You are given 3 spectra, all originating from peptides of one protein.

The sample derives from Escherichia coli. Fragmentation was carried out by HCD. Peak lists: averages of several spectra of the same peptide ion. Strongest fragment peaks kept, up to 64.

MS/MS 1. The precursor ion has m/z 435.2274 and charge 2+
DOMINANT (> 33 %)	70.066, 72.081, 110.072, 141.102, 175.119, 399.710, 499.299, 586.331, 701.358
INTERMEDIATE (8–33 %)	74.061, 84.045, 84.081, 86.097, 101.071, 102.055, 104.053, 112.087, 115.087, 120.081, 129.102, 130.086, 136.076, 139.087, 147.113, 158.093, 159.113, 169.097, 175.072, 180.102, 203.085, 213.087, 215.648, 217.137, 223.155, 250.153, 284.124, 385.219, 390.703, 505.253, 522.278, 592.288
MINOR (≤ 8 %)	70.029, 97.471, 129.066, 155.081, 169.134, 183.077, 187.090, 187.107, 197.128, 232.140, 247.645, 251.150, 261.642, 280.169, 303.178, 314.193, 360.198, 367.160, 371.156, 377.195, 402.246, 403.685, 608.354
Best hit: APN(deam)SPVAGR
P(correct): 99%
Ions assigned: 70.066 (immonium P); 72.081 (immonium V); 101.071 (internal-AG-CO); 112.087 (immonium R-NH3); 129.066 (internal-AG); 141.102 (a2); 158.093 (y1-NH3); 169.097 (b2); 169.134 (internal-PV-CO); 175.119 (y1); 197.128 (internal-PV); 213.087 (internal-PN(deam)); 232.140 (y2); 250.153 (y5 2+); 284.124 (b3); 303.178 (y3); 371.156 (b4); 385.219 (y4-NH3); 390.703 (y8-H2O 2+); 399.710 (y8 2+); 402.246 (y4); 499.299 (y5); 586.331 (y6); 701.358 (y7)

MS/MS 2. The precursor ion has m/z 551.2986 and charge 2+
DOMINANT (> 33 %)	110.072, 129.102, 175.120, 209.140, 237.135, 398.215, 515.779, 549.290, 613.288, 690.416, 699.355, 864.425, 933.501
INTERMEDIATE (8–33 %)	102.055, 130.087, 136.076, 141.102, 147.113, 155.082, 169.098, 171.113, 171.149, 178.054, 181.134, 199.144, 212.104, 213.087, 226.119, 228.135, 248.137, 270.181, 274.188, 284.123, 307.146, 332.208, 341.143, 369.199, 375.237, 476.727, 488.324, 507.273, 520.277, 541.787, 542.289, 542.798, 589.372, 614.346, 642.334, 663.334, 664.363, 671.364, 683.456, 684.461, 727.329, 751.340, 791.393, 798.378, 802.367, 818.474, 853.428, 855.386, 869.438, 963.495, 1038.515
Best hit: APDQTTTIVR
P(correct): 99%
Ions assigned: 141.102 (a2); 169.098 (b2); 175.120 (y1); 274.188 (y2); 284.123 (b3); 341.143 (internal-PDQ); 488.324 (y4); 507.273 (y9-NH3 2+); 515.779 (y9 2+); 542.289 (parent-H2O 2+); 542.798 (parent-H2O 2+ 13C); 589.372 (y5); 690.416 (y6); 818.474 (y7); 933.501 (y8)

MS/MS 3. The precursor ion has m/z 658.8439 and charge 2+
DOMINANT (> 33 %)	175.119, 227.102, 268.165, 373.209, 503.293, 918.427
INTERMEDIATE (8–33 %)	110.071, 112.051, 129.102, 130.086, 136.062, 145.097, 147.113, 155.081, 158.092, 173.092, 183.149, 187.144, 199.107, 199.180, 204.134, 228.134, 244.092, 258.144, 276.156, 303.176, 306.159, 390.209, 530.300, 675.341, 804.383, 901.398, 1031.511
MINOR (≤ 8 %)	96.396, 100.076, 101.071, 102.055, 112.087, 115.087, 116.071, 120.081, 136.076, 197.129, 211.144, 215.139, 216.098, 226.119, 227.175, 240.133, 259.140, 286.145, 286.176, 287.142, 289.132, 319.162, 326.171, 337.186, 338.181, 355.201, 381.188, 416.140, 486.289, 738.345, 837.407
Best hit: ATIINEGDINTR
P(correct): 99%
Ions assigned: 102.055 (immonium E); 112.087 (immonium R-NH3); 145.097 (a2); 155.081 (b2-H2O); 158.092 (y1-NH3); 173.092 (b2); 175.119 (y1); 187.144 (internal-TI-CO); 197.129 (internal-TI-H2O); 199.180 (internal-II-CO); 215.139 (internal-TI); 216.098 (internal-NT); 227.175 (internal-II); 228.134 (internal-IN); 244.092 (internal-NE); 259.140 (y2-NH3); 268.165 (b3-H2O); 286.145 (internal-GDI); 286.176 (b3); 390.209 (y3); 416.140 (internal-NEGD); 503.293 (y4); 675.341 (y6); 804.383 (y7); 901.398 (y8-NH3); 918.427 (y8); 1031.511 (y9)

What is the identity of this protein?
Phosphate acetyltransferase (pta, P0A9M8).

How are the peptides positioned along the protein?
APDQTTTIVR (49-58), ATIINEGDINTR (241-252), APNSPVAGR (640-648).

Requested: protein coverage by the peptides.
Sequence coverage: 31/714 residues, 4%.